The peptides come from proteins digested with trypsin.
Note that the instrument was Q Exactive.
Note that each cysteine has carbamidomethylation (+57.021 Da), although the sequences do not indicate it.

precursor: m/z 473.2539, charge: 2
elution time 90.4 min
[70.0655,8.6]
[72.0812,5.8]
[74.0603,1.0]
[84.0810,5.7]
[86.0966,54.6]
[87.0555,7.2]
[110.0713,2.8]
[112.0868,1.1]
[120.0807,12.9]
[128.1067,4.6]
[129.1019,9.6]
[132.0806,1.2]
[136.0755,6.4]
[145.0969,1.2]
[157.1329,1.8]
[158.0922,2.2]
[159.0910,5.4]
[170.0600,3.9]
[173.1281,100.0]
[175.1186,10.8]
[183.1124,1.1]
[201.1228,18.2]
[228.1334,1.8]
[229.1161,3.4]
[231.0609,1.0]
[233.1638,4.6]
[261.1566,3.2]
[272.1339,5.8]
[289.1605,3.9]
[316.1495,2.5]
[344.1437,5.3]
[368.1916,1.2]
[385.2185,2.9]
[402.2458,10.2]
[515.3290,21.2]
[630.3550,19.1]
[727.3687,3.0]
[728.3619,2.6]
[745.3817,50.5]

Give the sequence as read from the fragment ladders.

Since the precursor at m/z 473.2539 has charge 2+, its neutral mass is 944.493 Da.

y ladder as read from the C-terminus, with water plus a proton (19.018) as the base:
y1 175.1186: +156.1008 = R
y2 289.1605: +114.0419 = N
y3 402.2458: +113.0853 = L/I
y4 515.3290: +113.0832 = L/I
y5 630.3550: +115.0260 = D
y6 745.3817: +115.0267 = D
From the last y ion to the whole peptide (MH+): 200.12 = a gap that fits L/I + S, or T + V (order open)

Reading from the N-terminal end, the b series starts at a proton (1.007):
b2 201.1228: +200.1155 = a gap that fits L/I + S, or T + V (order open)
b3 316.1495: +115.0267 = D

So far the sequence reads [200.1155]DDLLNR, with masses in place of the unread parts. Read L as L or I.

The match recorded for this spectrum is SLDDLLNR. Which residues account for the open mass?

200.1155: SL, 200.116 by calculation
The whole peptide comes to 944.493 Da, against 944.493 measured.

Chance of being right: 99%
Fragment ions: {"Imm-L/I": 86.0966, "Imm-N": 87.0555, "Imm-R-NH3": 112.0868, "y1-NH3": 158.0922, "a2": 173.1281, "y1": 175.1186, "b2-H2O": 183.1124, "b2": 201.1228, "int. LN": 228.1334, "int. LD": 229.1161, "int. DD": 231.0609, "y2-NH3": 272.1339, "y2": 289.1605, "b3": 316.1495, "int. LDD": 344.1437, "y3-NH3": 385.2185, "y3": 402.2458, "y4": 515.3290, "y5": 630.3550, "y6-H2O": 727.3687, "y6-NH3": 728.3619, "y6": 745.3817}